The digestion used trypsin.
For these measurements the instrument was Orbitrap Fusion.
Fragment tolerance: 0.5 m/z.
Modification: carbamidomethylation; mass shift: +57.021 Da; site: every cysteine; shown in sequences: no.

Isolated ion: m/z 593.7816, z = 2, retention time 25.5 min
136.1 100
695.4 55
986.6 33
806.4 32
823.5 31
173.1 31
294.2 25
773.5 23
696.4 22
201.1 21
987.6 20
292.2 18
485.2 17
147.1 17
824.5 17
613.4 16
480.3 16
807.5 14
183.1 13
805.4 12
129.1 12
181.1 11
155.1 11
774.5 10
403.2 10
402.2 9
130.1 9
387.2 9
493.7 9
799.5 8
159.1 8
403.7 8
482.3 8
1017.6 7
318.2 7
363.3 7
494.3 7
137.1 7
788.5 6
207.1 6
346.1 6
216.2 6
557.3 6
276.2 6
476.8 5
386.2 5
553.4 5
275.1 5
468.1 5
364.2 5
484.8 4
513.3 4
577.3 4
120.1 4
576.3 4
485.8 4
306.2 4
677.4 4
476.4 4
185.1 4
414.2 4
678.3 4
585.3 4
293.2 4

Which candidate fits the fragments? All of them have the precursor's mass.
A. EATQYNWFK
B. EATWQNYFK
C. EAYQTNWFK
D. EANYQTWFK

Select C (EAYQTNWFK). Matches (b and y ions) = 6 for A, 5 for B, 9 for C and 6 for D.

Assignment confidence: 99%
Peak identities: 120.1 (imm. F) | 129.1 (y1-18) | 136.1 (imm. Y) | 147.1 (y1) | 159.1 (imm. W) | 173.1 (a2) | 183.1 (b2-18) | 201.1 (b2) | 276.2 (y2-18) | 294.2 (y2) | 346.1 (b3-18) | 364.2 (b3) | 403.2 (y6-18^2) | 480.3 (y3) | 493.7 (y7^2) | 576.3 (b5-17) | 577.3 (y4-17) | 677.4 (y5-18) | 695.4 (y5) | 696.4 (y5 isotope) | 805.4 (y6-18) | 806.4 (y6-17) | 807.5 (y6-17 isotope) | 823.5 (y6) | 824.5 (y6 isotope) | 986.6 (y7) | 987.6 (y7 isotope)